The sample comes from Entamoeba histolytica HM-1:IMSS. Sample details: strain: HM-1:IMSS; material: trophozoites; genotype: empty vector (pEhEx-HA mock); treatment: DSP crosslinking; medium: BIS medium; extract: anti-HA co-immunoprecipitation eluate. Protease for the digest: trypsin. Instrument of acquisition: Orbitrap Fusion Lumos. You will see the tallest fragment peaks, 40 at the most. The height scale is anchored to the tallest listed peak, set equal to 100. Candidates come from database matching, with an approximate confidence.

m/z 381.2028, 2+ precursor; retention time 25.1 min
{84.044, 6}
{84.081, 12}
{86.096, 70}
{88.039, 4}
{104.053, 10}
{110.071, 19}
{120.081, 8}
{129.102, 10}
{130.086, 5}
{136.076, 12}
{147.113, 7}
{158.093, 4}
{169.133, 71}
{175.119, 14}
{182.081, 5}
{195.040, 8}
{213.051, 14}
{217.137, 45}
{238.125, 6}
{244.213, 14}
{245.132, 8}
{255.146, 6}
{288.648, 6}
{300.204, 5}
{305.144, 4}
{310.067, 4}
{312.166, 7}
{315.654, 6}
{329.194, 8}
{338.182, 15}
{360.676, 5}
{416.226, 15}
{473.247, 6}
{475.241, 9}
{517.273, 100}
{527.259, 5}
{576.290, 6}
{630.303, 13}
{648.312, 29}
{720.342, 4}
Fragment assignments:
86.096 Imm-L/I
104.053 Imm-M
158.093 y1-NH3
175.119 y1
217.137 a2
245.132 b2
255.146 y2-NH3
312.166 y3-NH3
315.654 y6-H2O++
329.194 y3
416.226 y4
517.273 y5
630.303 y6-H2O
648.312 y6
Peptide: LMTSGPR (almost certain, 99%)
PTMs: none
Matched intensity: 55%
Protein: fumarate hydratase (EHI_150390, C4M220)
Residues: 295-301
Observed mass: 760.391 Da
Order not fixed by the main ion series: G5-P6